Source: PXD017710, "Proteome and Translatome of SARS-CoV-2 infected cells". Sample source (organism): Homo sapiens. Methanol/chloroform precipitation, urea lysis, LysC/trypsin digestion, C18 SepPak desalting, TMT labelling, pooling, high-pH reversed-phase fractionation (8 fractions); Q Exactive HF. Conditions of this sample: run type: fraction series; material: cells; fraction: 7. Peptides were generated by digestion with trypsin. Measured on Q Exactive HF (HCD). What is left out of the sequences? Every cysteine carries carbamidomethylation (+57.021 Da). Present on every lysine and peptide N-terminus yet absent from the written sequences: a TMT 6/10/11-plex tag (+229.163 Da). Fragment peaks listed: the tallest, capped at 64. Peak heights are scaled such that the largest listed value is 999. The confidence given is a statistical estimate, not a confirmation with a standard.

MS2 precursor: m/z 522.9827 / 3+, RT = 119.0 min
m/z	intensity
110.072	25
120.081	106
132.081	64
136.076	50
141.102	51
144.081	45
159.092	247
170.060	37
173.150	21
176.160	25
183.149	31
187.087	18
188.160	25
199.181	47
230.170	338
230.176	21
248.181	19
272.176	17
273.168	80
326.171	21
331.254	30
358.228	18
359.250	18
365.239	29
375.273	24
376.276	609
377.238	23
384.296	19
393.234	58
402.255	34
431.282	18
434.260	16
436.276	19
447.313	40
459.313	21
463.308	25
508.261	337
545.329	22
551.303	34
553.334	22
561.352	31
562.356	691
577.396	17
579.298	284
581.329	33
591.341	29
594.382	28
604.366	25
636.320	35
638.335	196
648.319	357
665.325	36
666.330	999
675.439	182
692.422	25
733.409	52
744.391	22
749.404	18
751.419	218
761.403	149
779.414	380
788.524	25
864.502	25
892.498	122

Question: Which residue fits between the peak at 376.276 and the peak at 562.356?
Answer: The residue mass of tryptophan (W) is 186.079, which matches the gap of 186.080.

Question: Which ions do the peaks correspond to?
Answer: y1 376.276; y2 562.356; y3 675.439; y4 788.524; b1 393.234; b2 508.261; b3 579.298; b4 666.330; b5 779.414; b6 892.498; y1-NH3 359.250; y2-NH3 545.329; y2-NH3(2+) 273.168; b4-H2O 648.319; b5-H2O 761.403; a1 365.239; a3 551.303; a4 638.335; a5 751.419; a6 864.502; imm Y 136.076; imm W 159.092; tag ion 230.170

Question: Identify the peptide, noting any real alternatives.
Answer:
1. YDASILLWK (confidence 99%)

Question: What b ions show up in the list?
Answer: b1, b2, b3, b4, b5 and b6.

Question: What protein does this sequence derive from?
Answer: Myelin protein zero-like protein 2 (MPZL2, O60487), residues 104 to 112.

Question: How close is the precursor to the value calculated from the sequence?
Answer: Error in ppm: +2.5 (calculated m/z 522.9814).